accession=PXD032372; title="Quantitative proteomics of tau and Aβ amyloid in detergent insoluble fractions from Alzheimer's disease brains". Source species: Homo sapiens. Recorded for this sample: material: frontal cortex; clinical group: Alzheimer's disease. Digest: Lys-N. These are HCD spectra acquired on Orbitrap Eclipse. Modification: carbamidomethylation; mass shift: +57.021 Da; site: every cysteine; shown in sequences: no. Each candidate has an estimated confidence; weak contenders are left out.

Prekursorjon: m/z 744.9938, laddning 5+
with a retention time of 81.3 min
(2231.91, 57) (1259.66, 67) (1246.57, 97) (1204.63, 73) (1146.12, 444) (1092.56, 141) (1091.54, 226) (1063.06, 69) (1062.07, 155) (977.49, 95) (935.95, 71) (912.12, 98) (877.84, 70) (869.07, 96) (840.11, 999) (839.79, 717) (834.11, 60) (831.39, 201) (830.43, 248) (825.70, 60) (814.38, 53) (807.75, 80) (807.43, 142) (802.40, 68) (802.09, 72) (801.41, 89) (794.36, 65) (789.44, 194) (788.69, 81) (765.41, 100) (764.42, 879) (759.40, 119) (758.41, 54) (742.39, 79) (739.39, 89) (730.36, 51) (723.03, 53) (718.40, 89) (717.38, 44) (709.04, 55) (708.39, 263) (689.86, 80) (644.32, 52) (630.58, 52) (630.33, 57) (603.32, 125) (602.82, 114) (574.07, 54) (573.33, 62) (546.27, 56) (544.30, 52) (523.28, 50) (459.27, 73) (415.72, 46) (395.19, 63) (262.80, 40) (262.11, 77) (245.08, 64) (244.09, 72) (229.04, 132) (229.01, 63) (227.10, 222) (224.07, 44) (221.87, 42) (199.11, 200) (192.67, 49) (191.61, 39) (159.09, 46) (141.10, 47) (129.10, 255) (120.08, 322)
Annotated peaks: y6 at 718.40; y7 at 789.44; y8++ at 459.27; y10++ at 573.33; y19++ at 1062.07; y19+++ at 708.39; y21++ at 1146.12; y21+++ at 764.42; y22+++ at 807.43; y23+++ at 839.79; b5 at 544.30; b7 at 759.40; b8 at 830.43; b8++ at 415.72; b9 at 977.49; b10 at 1091.54; b10++ at 546.27; b11 at 1204.63; b11++ at 602.82; b2-NH3 at 199.11; int(PE) at 227.10; int(QD) at 244.09; int(DE) at 245.08; int(PEPA) at 395.19; immonium F at 120.08; b11++ isotope at 603.32
Assignment: KSQSLTNAFNLPEPAPPRPSLSQDEVKAETIRSL
P(correct): 90%
Other contenders: n/a
Modified residues: none | Formula: C162H266N46O54 | Intensity explained: 54% | Bonds covered: 13 of 33 | Source protein: Synapsin-1 (SYN1, P17600) | Position in protein: 662-695 | Termini: one end was not made by the enzyme | Order not shown by the fragments: K1-L5, T6-N7, P14-A15, P16-D24, E25-V26, E29-L34